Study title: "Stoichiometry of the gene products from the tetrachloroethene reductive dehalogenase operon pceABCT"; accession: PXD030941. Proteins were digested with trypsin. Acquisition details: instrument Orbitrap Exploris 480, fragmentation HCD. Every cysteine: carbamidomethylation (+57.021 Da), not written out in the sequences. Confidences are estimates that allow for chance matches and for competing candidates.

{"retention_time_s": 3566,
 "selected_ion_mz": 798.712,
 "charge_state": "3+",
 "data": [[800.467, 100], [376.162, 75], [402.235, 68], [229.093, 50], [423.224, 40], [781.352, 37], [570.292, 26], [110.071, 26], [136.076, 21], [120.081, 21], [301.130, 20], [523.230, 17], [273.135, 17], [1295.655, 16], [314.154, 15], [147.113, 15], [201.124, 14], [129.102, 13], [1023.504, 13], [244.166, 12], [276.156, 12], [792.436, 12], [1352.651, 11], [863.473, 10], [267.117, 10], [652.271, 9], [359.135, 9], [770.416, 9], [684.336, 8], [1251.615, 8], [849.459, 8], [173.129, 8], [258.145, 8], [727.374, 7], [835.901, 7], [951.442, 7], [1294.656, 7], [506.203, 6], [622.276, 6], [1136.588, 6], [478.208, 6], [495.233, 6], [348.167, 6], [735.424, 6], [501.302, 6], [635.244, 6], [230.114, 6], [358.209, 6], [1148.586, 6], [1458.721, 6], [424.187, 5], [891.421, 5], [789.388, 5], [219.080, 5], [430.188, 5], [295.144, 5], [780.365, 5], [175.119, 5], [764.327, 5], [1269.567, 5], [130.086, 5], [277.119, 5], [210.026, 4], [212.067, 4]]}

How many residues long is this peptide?
It contains 22 residues.

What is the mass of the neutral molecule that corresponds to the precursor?
Subtract 1.00728 from the m/z and multiply the result by 3: 2393.114 Da.

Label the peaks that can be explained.
147.113,y1
402.235,y4
501.302,y5
792.436,y8
863.473,y9
1023.504,y10
1136.588,y11
1251.615,y12
1352.651,y13
835.901,y16^2
201.124,b2
495.233,b4
781.352,b7
129.102,y1-H2O
130.086,y1-NH3
891.421,y17-NH3^2
314.154,b3-H2O
764.327,b7-NH3
173.129,a2
110.071,immonium H
120.081,immonium F
136.076,immonium Y

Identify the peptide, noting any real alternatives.
ISMYTQGNFTDLCAGPHVPGTK
Est. probability: 0.99
Next best: n/a